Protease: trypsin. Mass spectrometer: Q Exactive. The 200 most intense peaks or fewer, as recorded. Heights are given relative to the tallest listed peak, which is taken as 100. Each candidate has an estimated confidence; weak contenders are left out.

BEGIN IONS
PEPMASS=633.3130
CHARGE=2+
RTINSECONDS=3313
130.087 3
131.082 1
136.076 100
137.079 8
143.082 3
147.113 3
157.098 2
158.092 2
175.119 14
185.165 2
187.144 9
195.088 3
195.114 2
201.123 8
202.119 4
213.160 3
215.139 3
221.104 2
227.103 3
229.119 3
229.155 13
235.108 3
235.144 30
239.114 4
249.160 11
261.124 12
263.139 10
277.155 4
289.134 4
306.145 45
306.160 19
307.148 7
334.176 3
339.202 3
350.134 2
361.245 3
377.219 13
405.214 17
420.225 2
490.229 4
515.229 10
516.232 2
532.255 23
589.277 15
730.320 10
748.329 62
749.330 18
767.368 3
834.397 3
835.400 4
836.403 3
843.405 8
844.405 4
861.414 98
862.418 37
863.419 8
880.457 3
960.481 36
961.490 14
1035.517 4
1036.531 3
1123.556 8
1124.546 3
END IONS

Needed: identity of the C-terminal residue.
Arginine (R)

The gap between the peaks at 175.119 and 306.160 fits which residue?
The two peaks differ by 131.041; this matches methionine (M), residue mass 131.040.

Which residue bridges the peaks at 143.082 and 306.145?
The observed gap, 163.063, agrees with the residue mass of tyrosine (Y), 163.063.

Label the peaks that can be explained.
{"175.119": "y1+", "306.160": "y2+", "532.255": "y4+", "748.329": "y6+", "861.414": "y7+", "1123.556": "y9+", "143.082": "b2+", "306.145": "b3+", "405.214": "b4+", "158.092": "y1-NH3+", "289.134": "y2-NH3+", "515.229": "y4-NH3+", "730.320": "y6-H2O+", "843.405": "y7-H2O+", "589.277": "y10-NH3++", "377.219": "a4+", "185.165": "int VL-CO", "201.123": "int LD-CO", "213.160": "int VL", "227.103": "int PE", "229.119": "int LD", "235.108": "int AY", "235.144": "int YV-CO", "263.139": "int YV", "334.176": "int AYV", "136.076": "imm Y", "137.079": "imm Y isotope", "307.148": "b3+ isotope", "516.232": "y4-NH3+ isotope", "749.330": "y6+ isotope", "844.405": "y7-H2O+ isotope", "862.418": "y7+ isotope", "863.419": "y7+ 2nd isotope"}

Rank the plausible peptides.
AAYVLDTPEMR (prob. 0.99)

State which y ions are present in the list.
y1, y2, y4, y6, y7 and y9.

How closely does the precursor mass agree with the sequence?
From the calculated m/z, 633.3134, an error of -0.6 ppm follows.